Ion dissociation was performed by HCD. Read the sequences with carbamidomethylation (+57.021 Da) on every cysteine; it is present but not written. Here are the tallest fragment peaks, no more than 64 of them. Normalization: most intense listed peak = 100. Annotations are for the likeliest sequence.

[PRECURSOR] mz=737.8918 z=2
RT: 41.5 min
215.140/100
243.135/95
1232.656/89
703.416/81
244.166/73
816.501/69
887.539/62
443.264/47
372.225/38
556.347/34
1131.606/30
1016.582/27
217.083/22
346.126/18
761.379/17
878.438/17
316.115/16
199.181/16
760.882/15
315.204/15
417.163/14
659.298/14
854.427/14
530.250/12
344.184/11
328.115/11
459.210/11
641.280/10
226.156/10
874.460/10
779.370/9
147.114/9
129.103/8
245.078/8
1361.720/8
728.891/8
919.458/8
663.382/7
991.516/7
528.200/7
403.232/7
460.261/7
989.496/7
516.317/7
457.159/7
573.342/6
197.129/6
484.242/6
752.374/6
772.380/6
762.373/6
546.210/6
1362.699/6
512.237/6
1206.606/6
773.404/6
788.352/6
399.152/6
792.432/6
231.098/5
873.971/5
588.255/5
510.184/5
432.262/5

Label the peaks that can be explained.
y1-H2O+ = 129.10, y1+ = 147.11, a2+ = 215.14, int(TD) = 217.08, y2-H2O+ = 226.16, int(ET) = 231.10, b2+ = 243.14, y2+ = 244.17, int(DE) = 245.08, y3+ = 315.20, int(DEA) = 316.12, int(ETD-H2O) = 328.12, b3+ = 344.18, int(ETD) = 346.13, y4+ = 372.23, int(TDEA) = 417.16, y5+ = 443.26, b4+ = 459.21, y6+ = 556.35, b5+ = 588.26, b6-H2O+ = 641.28, y7+ = 703.42, parent-H2O++ = 728.89, b7+ = 772.38, y8+ = 816.50, y9+ = 887.54, y10+ = 1016.58, y11+ = 1131.61, y12+ = 1232.66

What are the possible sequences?
LETDEALFLAGAPK
Probability: 99%

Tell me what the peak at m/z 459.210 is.
You are looking at b4+ at m/z 459.210, which corresponds to the first 4 residues (LETD), charge 1+.